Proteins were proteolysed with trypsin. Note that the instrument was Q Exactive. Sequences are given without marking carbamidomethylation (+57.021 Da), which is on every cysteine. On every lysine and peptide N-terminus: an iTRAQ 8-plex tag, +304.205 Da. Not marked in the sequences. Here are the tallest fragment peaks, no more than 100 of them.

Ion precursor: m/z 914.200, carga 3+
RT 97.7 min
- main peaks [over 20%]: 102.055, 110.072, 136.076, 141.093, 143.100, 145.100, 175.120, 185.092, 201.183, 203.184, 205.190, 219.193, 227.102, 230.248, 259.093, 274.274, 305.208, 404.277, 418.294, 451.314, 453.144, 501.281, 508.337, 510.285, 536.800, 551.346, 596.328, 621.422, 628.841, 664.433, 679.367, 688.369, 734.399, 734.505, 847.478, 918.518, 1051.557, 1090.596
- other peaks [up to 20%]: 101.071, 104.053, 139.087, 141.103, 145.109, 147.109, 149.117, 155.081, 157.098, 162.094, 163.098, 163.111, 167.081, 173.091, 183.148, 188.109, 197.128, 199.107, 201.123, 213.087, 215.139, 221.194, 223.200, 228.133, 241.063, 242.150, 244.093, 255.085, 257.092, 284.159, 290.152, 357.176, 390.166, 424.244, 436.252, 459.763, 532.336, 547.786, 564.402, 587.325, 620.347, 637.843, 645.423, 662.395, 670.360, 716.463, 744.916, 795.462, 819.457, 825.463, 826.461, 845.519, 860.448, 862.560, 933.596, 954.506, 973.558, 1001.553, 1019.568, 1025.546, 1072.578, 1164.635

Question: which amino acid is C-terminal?
Lysine, symbol K.

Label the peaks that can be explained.
y2 at 508.337; y1 at 451.314; y3 at 621.422; b5 at 847.478; b6 at 918.518; b4 at 734.399; y4 at 734.505; imm. E at 102.055; b8 at 1090.596; imm. Q at 101.071; y5 at 862.560; y6 at 933.596; b7-H2O at 1001.553; b3 at 620.347; b7 at 1019.568; internal ENL at 357.176; b8-H2O at 1072.578

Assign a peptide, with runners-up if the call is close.
SVENLATATTTLTSLAQLLGK
Confidence in the match: high, 99%
Could also be: none in contention